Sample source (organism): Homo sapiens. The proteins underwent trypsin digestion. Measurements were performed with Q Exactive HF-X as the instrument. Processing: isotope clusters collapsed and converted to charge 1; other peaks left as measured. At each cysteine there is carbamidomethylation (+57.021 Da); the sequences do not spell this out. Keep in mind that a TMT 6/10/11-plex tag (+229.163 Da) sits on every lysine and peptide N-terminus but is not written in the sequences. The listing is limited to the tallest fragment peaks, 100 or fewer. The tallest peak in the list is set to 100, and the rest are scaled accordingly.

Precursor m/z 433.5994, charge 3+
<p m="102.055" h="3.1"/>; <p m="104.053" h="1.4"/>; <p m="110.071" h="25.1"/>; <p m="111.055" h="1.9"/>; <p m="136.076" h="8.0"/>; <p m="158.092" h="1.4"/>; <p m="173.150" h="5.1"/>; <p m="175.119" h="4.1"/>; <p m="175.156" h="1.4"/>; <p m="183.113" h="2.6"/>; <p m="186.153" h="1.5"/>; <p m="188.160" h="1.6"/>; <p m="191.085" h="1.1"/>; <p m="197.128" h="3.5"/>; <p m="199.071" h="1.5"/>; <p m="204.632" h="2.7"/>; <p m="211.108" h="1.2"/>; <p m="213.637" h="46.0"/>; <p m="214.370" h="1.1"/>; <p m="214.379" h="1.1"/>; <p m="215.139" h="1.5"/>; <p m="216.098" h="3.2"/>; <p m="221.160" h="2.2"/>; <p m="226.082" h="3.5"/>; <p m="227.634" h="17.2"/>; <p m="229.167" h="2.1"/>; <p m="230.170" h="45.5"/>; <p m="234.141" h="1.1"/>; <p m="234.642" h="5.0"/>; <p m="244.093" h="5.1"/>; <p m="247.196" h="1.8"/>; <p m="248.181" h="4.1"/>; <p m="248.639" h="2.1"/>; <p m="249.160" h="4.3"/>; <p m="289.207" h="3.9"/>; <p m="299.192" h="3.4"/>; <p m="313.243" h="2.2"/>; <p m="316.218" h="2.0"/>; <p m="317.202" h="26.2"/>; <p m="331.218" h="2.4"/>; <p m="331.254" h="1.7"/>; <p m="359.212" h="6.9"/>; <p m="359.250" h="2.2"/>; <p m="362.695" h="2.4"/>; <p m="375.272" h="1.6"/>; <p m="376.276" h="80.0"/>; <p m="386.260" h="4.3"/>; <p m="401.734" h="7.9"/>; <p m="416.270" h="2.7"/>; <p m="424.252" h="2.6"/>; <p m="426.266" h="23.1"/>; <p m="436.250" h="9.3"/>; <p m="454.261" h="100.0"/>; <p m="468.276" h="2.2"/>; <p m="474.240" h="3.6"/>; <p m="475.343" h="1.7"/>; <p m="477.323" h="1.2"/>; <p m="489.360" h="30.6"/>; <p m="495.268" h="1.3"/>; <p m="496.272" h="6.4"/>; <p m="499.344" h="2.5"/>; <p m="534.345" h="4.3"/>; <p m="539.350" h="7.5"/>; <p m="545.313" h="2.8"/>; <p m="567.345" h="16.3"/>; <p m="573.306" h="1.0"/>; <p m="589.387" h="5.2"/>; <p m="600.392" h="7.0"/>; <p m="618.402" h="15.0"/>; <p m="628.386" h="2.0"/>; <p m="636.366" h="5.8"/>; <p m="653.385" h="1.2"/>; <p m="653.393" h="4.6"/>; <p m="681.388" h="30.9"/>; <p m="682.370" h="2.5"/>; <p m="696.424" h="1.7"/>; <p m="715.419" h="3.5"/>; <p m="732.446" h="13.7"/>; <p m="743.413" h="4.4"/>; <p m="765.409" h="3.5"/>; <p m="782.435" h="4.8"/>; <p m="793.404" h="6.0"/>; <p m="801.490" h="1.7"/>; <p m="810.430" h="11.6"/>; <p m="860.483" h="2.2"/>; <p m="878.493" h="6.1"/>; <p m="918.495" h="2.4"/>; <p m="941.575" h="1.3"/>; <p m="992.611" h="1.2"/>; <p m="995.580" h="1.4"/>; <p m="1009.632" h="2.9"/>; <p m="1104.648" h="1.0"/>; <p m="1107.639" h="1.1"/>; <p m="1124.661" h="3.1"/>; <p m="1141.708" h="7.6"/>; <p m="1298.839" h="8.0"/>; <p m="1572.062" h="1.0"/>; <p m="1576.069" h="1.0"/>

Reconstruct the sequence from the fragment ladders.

Taking the precursor at m/z 433.5994 with its charge of 3+, we get a neutral mass of 1297.776 Da.

From a start of water plus a proton (19.018), the y ions read from the C-terminal end:
y1 376.276: +357.258 = K(+229.16)
y2 489.360: +113.084 = L/I
y3 618.402: +129.042 = E
y4 732.446: +114.044 = N
Going from the last y ion to the whole peptide (MH+): 566.34 = a stretch of undetermined residues

The b series is read from the N-terminus and starts from a proton (1.007):
b1 317.202: +316.195 = S with the terminal +229.16
b2 454.261: +137.059 = H
b3 567.345: +113.084 = L/I
b4 681.388: +114.043 = N
b5 810.430: +129.042 = E
Remainder from the last b ion to MH+ minus water: 470.34 = a gap that could be K(+229.16) + L/I

SHLNEIK matches; calculated mass 1297.776 Da. These steps cannot tell L from I.

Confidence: 99%
Fragment matches: 454.261 -> b2; 376.276 -> y1; 230.170 -> whole tag; 681.388 -> b4; 489.360 -> y2; 317.202 -> b1; 110.071 -> imm. H; 426.266 -> a2; 227.634 -> b2^2; 567.345 -> b3; 618.402 -> y3; 732.446 -> y4; 810.430 -> b5; 436.250 -> b2-H2O; 539.350 -> a3; 600.392 -> y3-H2O; 793.404 -> b5-NH3; 244.093 -> internal-NE; 782.435 -> a5; 653.393 -> a4; 289.207 -> a1; 226.082 -> internal-NE-H2O; 715.419 -> y4-NH3; 216.098 -> internal-NE-CO; 102.055 -> imm. E; 359.250 -> y1-NH3